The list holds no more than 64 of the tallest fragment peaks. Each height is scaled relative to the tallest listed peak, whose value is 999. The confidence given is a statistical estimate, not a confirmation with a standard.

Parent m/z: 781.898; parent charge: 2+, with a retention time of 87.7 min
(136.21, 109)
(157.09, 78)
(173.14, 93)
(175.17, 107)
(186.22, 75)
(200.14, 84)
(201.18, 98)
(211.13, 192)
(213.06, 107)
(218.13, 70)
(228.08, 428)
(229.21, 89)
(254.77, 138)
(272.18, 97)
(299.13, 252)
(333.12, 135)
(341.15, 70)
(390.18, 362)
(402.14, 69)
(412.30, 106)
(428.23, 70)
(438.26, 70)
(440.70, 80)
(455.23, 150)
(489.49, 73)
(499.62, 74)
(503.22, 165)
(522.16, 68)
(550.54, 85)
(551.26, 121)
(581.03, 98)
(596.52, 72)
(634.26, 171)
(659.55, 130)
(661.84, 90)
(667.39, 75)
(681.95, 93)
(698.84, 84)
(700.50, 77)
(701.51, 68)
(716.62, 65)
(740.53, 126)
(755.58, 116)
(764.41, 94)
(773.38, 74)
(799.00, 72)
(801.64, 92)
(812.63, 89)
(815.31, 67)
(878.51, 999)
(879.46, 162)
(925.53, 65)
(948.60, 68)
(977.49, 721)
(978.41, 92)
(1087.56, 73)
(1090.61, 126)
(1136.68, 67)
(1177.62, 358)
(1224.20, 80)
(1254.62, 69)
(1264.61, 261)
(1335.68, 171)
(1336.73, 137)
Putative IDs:
1) LNASSLVDEMLGSAR [secure, 99%]
Modified residues: none; Formula: C64H111N19O24S; Cleavages seen: 11 of 14; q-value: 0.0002; Protein: DUF3618 domain-containing protein (BK022_06145, A0A1S1PBI9); Species: Methylorubrum extorquens
Fragment matches:
y1	175.17
y3	333.12
y4	390.18
y5	503.22
y6	634.26
y8	878.51
y9	977.49
y9^2	489.49
y10	1090.61
y11	1177.62
y12	1264.61
y13	1335.68
b2	228.08
b3	299.13
y1-18	157.09
b2-17	211.13
b5-18	455.23
b7-18	667.39
a2	200.14
y8 M+1	879.46
y9 M+1	978.41
y13 M+1	1336.73

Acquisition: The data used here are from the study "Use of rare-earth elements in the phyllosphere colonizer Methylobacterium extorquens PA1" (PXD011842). The sample was taken from Methylorubrum extorquens PA1. Experimental condition: strain: PA1; material: bacterial cells. Protein digestion was performed with trypsin. The instrument was Orbitrap Fusion, and the fragmentation method was HCD. The fragment scans are low resolution (about ±0.5 m/z).